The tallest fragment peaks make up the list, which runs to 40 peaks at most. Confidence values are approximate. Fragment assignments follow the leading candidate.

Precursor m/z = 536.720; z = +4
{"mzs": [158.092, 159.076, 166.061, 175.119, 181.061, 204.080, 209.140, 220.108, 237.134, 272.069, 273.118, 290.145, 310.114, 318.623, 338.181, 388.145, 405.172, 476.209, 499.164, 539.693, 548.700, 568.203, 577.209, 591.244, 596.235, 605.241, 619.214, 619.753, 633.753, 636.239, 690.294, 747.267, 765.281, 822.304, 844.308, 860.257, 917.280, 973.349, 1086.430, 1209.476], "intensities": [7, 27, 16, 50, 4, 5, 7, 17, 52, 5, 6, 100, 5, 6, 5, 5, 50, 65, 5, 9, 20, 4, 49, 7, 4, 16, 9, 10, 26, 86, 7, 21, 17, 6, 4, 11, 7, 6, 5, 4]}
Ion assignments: y1 +R 175.119, y2 +D 290.145, y3 +D 405.172, y4 +A 476.209, y5 +C[Carbamidomethyl] 636.239, y5 2+ 318.623, y6 +E 765.281, b2 +VH 237.134, b3 +T 338.181, b6 +E[Carbamidomethyl]C[Carbamidomethyl]C[Carbamidomethyl] 844.308, b9 2+ +HGD 577.209, b10 2+ +L 633.753, b11 2+ +L 690.294, y1-NH3 158.092, y2-NH3 273.118, y3-NH3 388.145, y5-NH3 619.214, y5-NH3 2+ 310.114, y6-H2O 747.267, b9-H2O 2+ 568.203, a2 209.140
Candidates, best first:
1) VHTE[Carbamidomethyl]C[Carbamidomethyl]C[Carbamidomethyl]HGDLLEC[Carbamidomethyl]ADDR - 0.45
2) VHTEC[Carbamidomethyl]C[Carbamidomethyl]H[Carbamidomethyl]GDLLEC[Carbamidomethyl]ADDR - 0.20
3) VHTEC[Carbamidomethyl]C[Carbamidomethyl]HGD[Carbamidomethyl]LLEC[Carbamidomethyl]ADDR - 0.10
4) none of these - 0.25

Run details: Source species: Homo sapiens. The sample: material: wound fluid; clinical group: fingertip amputation wound; treatment: silicone finger cap. Protease used: trypsin. Acquisition instrument: Q Exactive HF.